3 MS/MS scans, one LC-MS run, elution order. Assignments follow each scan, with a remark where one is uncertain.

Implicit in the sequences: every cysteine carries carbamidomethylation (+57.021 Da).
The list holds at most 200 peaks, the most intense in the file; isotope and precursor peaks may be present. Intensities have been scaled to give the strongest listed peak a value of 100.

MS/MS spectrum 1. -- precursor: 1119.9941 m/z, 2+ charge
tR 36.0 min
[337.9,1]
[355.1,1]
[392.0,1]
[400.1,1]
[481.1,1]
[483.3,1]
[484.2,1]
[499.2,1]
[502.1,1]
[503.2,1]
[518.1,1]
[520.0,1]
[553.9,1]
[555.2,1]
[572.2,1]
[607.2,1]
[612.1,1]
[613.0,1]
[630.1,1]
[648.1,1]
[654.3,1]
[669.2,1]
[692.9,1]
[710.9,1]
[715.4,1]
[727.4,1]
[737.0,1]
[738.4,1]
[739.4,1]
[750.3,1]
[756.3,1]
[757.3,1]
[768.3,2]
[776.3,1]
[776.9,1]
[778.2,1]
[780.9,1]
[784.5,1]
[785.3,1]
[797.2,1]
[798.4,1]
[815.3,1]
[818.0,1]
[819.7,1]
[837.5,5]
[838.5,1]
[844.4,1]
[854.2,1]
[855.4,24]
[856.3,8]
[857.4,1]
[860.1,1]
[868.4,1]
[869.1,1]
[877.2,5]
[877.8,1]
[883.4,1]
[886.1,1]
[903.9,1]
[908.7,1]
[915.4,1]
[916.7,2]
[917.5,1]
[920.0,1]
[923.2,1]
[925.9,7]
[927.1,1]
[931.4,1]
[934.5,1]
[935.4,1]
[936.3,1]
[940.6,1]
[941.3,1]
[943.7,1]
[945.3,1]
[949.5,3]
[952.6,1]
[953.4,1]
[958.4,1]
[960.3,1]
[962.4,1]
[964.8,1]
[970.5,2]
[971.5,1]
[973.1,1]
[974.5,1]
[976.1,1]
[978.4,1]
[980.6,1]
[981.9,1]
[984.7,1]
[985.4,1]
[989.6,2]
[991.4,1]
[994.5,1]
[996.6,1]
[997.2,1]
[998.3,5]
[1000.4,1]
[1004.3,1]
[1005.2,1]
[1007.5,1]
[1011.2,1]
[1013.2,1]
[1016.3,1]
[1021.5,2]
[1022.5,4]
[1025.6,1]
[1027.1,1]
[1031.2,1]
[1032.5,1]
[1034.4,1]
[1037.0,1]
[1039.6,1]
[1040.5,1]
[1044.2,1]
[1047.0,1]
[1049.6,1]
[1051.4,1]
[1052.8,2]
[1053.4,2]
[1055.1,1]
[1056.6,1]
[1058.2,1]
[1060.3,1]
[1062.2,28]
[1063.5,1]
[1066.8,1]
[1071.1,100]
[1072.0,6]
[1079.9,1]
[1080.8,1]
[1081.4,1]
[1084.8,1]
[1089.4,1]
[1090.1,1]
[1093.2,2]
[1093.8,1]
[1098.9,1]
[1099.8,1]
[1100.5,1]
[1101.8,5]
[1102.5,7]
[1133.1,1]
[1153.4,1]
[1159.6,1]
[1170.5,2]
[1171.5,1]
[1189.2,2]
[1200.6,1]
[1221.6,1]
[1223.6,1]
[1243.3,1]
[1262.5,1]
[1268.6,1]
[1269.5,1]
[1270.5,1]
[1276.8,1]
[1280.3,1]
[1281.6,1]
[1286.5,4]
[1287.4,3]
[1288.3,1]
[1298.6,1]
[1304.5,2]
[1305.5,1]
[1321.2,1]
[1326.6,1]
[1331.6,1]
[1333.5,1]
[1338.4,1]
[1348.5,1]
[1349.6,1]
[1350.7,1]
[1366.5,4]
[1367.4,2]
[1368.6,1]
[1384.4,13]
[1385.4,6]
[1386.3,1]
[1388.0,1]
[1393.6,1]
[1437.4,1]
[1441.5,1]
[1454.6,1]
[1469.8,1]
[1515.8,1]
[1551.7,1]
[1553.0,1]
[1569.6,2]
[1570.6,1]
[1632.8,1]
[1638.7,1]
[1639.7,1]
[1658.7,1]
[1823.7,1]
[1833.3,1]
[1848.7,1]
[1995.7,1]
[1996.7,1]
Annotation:
| m/z | ion |
|---|---|
| 837.5 | y8-H2O |
| 838.5 | y8-H2O isotope |
| 855.4 | y8 |
| 856.3 | y8 isotope |
| 877.2 | y17-H3PO4 2+ |
| 925.9 | y17 2+ |
| 949.5 | b19-H3PO4 2+ |
| 970.5 | y9 |
| 1071.1 | parent-H3PO4 2+ |
| 1286.5 | b13-H3PO4 |
| 1287.4 | b13-H3PO4 isotope |
| 1366.5 | b13-H2O |
| 1367.4 | b13-H2O isotope |
| 1384.4 | b13 |
| 1385.4 | b13 isotope |
Interpretation: ATTDNS(+79.97)PSSKAEDGPAKEEPK [likely, 75%]; or ATTDNSPS(+79.97)SKAEDGPAKEEPK [long shot, 5%]; or ATTDNSPSS(+79.97)KAEDGPAKEEPK [long shot, 5%]
The doubt is over which residue is modified.
Neutral mass: 2237.974 Da

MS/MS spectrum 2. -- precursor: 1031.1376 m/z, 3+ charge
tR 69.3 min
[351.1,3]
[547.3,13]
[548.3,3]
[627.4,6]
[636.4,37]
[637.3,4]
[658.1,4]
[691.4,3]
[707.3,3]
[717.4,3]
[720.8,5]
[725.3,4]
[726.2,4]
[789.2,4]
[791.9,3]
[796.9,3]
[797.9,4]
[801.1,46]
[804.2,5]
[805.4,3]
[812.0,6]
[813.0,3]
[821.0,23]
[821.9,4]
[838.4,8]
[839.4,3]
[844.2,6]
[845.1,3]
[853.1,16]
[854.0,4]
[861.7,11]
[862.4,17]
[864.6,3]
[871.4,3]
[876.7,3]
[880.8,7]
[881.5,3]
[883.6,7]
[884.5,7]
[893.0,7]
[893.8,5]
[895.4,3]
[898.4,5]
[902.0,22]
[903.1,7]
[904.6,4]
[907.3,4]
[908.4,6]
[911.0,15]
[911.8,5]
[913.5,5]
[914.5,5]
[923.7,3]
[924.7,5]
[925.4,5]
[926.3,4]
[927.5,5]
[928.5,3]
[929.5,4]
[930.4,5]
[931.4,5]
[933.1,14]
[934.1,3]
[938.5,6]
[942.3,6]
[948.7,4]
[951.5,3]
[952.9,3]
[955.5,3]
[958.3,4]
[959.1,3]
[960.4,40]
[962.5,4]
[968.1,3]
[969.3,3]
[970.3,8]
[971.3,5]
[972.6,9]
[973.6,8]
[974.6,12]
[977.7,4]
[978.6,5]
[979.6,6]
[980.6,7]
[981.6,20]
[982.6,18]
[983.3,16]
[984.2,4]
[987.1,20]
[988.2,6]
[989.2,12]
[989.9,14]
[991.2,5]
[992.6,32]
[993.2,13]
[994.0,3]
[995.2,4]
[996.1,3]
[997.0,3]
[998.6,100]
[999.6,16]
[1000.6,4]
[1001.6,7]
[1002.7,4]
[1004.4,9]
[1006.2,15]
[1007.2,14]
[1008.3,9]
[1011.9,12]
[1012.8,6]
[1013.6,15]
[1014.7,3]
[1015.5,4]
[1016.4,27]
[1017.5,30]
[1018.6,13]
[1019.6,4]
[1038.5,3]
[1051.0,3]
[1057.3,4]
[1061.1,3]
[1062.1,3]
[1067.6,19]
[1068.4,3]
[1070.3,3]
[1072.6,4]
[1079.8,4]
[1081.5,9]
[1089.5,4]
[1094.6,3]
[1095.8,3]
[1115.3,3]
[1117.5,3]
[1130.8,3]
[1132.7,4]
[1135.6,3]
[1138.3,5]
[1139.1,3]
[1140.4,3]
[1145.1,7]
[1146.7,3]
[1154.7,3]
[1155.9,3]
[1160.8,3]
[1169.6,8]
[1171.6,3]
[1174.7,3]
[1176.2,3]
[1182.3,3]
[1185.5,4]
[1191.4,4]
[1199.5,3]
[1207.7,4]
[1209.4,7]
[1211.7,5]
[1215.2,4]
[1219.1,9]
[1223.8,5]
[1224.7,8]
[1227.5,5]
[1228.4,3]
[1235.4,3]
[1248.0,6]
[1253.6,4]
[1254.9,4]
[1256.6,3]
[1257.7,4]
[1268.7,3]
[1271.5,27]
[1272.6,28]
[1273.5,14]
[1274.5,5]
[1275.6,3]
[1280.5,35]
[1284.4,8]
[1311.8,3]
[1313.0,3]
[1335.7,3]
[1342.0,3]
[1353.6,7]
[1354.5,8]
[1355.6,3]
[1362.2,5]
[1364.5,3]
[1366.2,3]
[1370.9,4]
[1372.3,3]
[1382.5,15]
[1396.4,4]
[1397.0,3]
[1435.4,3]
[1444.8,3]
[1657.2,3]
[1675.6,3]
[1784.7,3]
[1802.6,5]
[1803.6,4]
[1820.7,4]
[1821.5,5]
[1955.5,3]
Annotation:
| m/z | ion |
|---|---|
| 351.1 | y3 |
| 547.3 | y5 |
| 548.3 | y5 isotope |
| 636.4 | y12 2+ |
| 797.9 | b16-H3PO4 2+ |
| 821.0 | y16 2+ |
| 861.7 | b17-H3PO4 2+ |
| 902.0 | b17-H2O 2+ |
| 911.0 | b17 2+ |
| 930.4 | b8 |
| 933.1 | y18 2+ |
| 989.9 | y19 2+ or b20-H3PO4 2+ |
| 998.6 | parent-H3PO4 3+ |
| 1016.4 | y9 |
| 1017.5 | b9 |
| 1018.6 | b9 isotope |
| 1081.5 | y21 2+ |
| 1117.5 | y10 |
| 1227.5 | b11 |
| 1228.4 | b11 isotope |
| 1271.5 | y12 |
| 1272.6 | b25-H3PO4 2+ or y24-H2O 2+ |
| 1353.6 | b13-H3PO4 |
| 1382.5 | y13-NH3 |
| 1820.7 | b17 |
| 1821.5 | b17 isotope |
Interpretation: EESLAREDSPLGS(+79.97)PGSQPGTPDEQPVFGK [likely, 80%]; or EESLAREDS(+79.97)PLGSPGSQPGTPDEQPVFGK [long shot, 5%]
The doubt is over which residue is modified.
Neutral mass: 3090.391 Da

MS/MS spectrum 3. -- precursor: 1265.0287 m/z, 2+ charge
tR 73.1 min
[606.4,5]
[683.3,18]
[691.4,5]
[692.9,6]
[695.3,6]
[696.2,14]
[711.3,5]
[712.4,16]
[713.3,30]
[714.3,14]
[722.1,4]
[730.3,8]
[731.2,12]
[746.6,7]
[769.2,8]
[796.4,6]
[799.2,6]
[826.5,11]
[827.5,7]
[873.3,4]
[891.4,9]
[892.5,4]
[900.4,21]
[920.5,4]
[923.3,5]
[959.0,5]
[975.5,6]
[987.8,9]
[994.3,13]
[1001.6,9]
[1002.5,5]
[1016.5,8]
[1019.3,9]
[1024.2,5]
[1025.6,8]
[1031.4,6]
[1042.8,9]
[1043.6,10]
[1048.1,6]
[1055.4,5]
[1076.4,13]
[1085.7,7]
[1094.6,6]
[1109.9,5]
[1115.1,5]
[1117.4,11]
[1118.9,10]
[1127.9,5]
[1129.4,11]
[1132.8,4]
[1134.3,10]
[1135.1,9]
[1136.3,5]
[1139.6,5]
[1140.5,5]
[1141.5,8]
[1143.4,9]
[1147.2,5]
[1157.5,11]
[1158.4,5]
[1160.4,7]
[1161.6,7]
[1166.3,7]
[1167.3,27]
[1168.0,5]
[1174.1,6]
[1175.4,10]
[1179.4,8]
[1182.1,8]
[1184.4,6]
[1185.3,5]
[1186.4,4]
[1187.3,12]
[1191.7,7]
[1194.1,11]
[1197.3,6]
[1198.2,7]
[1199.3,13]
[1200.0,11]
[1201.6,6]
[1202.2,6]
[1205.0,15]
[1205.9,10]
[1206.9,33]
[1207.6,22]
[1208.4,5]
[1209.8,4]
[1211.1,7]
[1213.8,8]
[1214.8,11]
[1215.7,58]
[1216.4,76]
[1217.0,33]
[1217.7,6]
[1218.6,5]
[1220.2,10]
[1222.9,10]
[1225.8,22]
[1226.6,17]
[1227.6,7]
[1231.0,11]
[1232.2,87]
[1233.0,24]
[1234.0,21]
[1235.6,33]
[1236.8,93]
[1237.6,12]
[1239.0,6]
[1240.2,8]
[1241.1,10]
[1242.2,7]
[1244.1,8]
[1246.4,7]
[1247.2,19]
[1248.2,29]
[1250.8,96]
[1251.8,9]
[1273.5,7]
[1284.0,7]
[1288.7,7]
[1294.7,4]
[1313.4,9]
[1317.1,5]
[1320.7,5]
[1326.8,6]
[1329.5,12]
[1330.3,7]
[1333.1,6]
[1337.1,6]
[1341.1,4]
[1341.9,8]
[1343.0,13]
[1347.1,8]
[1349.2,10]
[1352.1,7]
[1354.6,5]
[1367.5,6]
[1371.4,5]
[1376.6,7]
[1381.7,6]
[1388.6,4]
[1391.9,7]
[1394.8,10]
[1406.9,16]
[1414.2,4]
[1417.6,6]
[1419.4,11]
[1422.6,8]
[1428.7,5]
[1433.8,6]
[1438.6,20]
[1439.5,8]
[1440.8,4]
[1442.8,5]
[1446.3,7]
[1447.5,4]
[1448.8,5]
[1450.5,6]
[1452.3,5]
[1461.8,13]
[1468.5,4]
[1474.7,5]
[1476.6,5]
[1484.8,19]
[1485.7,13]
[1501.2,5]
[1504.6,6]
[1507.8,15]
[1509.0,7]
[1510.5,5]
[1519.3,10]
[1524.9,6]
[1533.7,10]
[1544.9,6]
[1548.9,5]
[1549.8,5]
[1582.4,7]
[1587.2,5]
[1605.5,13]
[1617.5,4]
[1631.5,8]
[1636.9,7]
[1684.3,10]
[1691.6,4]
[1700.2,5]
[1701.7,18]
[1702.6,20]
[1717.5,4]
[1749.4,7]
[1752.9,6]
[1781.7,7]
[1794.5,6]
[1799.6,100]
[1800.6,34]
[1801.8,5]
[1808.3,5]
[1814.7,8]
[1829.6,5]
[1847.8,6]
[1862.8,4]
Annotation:
| m/z | ion |
|---|---|
| 683.3 | y6 |
| 712.4 | b7-H2O |
| 713.3 | b7-NH3 |
| 714.3 | b7-NH3 isotope |
| 730.3 | b7 |
| 796.4 | y7 |
| 900.4 | y17 2+ |
| 1025.6 | y9 |
| 1140.5 | y10 |
| 1143.4 | y22 2+ |
| 1160.4 | a11 |
| 1216.4 | parent-H3PO4 2+ |
| 1438.6 | y14 |
| 1439.5 | y14 isotope |
| 1504.6 | b15 |
| 1507.8 | y15-H3PO4 |
| 1605.5 | y15 |
| 1701.7 | y17-H3PO4 |
| 1781.7 | y17-H2O |
| 1799.6 | y17 |
| 1800.6 | y17 isotope |
| 1814.7 | y18-H3PO4 |
Interpretation: ENGSDNLPPS(+79.97)PGSGDQTLPDHAPF [likely, 80%]; or ENGSDNLPPSPGS(+79.97)GDQTLPDHAPF [long shot, 5%]
The doubt is over which residue is modified.
Neutral mass: 2528.043 Da

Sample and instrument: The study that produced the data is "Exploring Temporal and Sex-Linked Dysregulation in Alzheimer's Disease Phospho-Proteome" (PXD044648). The sample originates from Mus musculus. Hippocampus lysed in 2% SDS with protease/phosphatase inhibitors, FASP digestion with LysC/trypsin, C18 desalting, TiO2 phosphopeptide enrichment; 300 ng injected, randomized; NanoAcquity UPLC with Orbitrap Elite LC-MS/MS. Sample details: material: hippocampus; time: 9 months of age; extract: TiO2-enriched phosphopeptides. Cleaved with trypsin. Instrument: LTQ Orbitrap Elite; fragmentation: CID. Fragment tolerance: 0.5 m/z.